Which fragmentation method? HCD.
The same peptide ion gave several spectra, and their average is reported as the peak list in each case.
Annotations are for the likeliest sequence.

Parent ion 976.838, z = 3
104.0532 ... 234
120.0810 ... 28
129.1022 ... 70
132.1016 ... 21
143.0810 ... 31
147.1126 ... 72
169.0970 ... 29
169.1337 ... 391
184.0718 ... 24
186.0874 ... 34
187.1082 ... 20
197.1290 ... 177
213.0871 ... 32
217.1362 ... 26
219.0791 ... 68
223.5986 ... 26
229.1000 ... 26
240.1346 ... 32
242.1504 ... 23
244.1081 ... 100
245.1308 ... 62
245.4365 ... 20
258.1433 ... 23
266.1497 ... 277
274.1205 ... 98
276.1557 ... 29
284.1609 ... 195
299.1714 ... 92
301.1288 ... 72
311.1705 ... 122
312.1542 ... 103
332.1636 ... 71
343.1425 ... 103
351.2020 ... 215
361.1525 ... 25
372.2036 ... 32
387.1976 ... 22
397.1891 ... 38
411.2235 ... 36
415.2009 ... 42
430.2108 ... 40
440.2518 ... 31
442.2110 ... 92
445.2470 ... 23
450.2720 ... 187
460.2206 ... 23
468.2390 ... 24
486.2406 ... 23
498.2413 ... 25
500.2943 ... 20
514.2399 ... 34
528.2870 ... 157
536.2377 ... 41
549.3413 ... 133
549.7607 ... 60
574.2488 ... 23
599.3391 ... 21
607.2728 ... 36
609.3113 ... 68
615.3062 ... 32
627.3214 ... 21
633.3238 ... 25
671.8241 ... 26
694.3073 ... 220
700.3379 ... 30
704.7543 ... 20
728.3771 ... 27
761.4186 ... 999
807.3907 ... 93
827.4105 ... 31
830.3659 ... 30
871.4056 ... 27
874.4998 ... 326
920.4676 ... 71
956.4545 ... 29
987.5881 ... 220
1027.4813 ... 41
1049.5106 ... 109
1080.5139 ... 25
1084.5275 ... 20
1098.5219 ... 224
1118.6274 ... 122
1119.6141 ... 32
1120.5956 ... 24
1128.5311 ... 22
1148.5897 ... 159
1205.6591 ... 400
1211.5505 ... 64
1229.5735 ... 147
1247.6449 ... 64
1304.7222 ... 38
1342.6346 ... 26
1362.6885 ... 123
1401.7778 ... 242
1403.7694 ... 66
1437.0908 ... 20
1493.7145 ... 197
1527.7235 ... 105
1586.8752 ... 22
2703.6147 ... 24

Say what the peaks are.
147.11 = y(1), 351.20 = y(3), 450.27 = y(4), 549.34 = y(5), 761.42 = y(7), 874.50 = y(8), 987.59 = y(9), 1118.63 = y(10), 1205.66 = y(11), 1304.72 = y(12), 1401.78 = y(13), 1586.88 = y(15), 244.11 = b(2), 301.13 = b(3), 514.24 = b(6), 627.32 = b(7), 827.41 = b(9), 956.45 = b(10), 1027.48 = b(11), 1098.52 = b(12), 1229.57 = b(13), 1342.63 = b(14), 1527.72 = b(16), 129.10 = y(1)-18, 372.20 = y(7)-18^2+, 609.31 = b(7)-18, 1080.51 = b(12)-18, 1211.55 = b(13)-18, 486.24 = a(6), 143.08 = int(AA), 169.10 = int(VS-18), 169.13 = int(PV-28), 186.09 = int(GQ), 187.11 = int(VS), 197.13 = int(PV), 213.09 = int(PD), 217.14 = int(ML-28), 219.08 = int(SM), 245.13 = int(ML), 266.15 = int(PVS-18), 274.12 = int(AAM), 284.16 = int(PVS), 299.17 = int(LGQ), 312.15 = int(PDV), 332.16 = int(SML), 411.22 = int(PDVV), 415.20 = int(PVSM), 430.21 = int(MLGQ), 445.25 = int(SMLI), 468.24 = int(PDVVG), 528.29 = int(PVSML), 615.31 = int(PDVVGF), 104.05 = immonium M, 120.08 = immonium F, 1119.61 = y(10) iso1

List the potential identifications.
GWGVGGIEAEAAMLGQPVSMLIPDVVGFK
Conf.: 99%

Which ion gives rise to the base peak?
That's y(7) at m/z 761.4186, in other words the last 7 residues (PDVVGFK), charge 1+.

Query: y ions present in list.
y1, y3, y4, y5, y7, y8, y9, y10, y11, y12, y13 and y15.

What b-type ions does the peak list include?
b2, b3, b6, b7, b9, b10, b11, b12, b13, b14 and b16.

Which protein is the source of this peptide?
Aconitate hydratase A (acnA, P25516), residues 225 to 253.